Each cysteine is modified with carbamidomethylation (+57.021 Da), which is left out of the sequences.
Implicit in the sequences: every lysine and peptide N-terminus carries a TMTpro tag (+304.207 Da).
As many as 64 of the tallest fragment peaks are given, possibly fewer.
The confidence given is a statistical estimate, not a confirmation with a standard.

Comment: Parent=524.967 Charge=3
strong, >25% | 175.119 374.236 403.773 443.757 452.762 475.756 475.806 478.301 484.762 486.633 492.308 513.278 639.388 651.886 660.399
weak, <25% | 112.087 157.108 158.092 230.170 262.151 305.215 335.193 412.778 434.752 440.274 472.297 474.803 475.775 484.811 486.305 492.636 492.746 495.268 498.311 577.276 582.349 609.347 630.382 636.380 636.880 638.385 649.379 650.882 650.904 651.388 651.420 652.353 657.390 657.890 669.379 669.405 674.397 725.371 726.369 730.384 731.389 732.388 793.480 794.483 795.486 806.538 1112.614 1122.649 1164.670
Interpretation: KS[+79.9663]FIFSR (0.95)
PTMs: phosphorylation on S2
Molecular formula: C58[13C]14H116N13[15N]4O19P
Theoretical neutral mass: 1571.8722 Da
Explained intensity: 34%
Bonds covered: 4 of 6
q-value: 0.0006
Protein's organism: Homo sapiens
Neutral mass: 1571.879 Da
Order taken from the database: K1-S2, F3-I4
Peak assignments:
mz,ion
175.119,y_1
262.151,y_2
669.379,y_5
335.193,y_5 2+
452.762,b_2 2+
1164.670,b_4
157.108,y_1-H2O
158.092,y_1-NH3
652.353,y_5-NH3
806.538,b_2-H3PO4
403.773,b_2-H3PO4 2+
443.757,b_2-H2O 2+
650.904,b_6-H3PO4 2+
492.308,parent-H3PO4 3+
112.087,immonium R-NH3
305.215,tag ion

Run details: Organism(s): Homo sapiens. Sample conditions: material: cortical organoids. Digestion was done with trypsin. Note that the data were acquired on Orbitrap Fusion Lumos with HCD fragmentation.